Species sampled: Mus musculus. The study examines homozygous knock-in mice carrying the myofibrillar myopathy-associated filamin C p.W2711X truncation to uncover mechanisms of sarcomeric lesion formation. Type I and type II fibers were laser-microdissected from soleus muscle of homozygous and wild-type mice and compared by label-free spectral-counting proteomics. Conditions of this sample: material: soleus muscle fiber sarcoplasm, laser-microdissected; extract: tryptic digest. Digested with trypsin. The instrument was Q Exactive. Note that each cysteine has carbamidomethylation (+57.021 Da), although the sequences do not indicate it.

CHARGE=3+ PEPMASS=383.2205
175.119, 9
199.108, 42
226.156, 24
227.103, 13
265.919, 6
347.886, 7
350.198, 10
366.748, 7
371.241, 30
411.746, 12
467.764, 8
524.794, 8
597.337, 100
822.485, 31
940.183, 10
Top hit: VPEPKPEPVR
Confidence in the match: 99%
Modified residues: none; Theoretical neutral mass: 1146.6397 Da; Bond coverage: 5 of 9; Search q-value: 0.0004; From protein: Striated muscle-specific serine/threonine-protein kinase (Speg, Q62407)
Ions assigned: 175.119 = y(1) | 371.241 = y(3) | 597.337 = y(5) | 822.485 = y(7) | 411.746 = y(7)^2 | 524.794 = y(9)^2 | 350.198 = y(9)^3 | 199.108 = int(PE-28) | 226.156 = int(PK) | 227.103 = int(PE)